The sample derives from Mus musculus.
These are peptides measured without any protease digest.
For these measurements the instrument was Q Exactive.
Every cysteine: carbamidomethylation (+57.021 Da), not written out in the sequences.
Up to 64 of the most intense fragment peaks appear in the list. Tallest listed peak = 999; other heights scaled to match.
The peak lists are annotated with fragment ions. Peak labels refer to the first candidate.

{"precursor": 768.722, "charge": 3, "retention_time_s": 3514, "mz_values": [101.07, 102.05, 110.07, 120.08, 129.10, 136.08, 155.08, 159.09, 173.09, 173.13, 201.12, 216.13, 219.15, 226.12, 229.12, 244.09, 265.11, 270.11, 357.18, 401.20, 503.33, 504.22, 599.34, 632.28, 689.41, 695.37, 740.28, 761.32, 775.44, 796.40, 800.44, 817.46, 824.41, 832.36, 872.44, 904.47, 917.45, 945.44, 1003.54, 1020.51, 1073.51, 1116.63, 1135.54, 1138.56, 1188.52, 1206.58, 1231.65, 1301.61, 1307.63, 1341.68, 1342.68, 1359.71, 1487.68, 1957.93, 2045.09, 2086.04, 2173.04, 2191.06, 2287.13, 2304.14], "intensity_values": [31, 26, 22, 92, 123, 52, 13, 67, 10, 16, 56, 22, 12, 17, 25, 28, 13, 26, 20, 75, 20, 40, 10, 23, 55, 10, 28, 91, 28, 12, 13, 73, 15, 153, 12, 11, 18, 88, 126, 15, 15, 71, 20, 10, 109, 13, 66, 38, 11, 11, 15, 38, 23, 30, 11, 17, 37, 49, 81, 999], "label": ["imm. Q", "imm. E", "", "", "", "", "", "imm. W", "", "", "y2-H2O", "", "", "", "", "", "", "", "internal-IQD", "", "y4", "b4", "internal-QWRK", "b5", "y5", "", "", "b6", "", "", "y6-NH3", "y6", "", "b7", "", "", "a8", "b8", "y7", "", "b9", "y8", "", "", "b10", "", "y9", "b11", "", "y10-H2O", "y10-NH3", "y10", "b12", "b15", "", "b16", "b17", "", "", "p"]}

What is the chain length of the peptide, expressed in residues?
Its length is 18 residues.

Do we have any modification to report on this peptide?
None.

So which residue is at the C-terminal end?
Leucine or isoleucine, symbol L/I.

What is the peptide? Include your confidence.
#1 RMTDQEAIQDLWQWRKSL (very high)

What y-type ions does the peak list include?
y4, y5, y6, y7, y8, y9 and y10.

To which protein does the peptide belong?
Nucleophosmin (Npm1, Q61937), residues 275 to 292.

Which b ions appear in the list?
b4, b5, b6, b7, b8, b9, b10, b11, b12, b15, b16 and b17.

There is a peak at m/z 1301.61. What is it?
m/z 1301.61 = b11; the first 11 residues (RMTDQEAIQDL), charge 1+.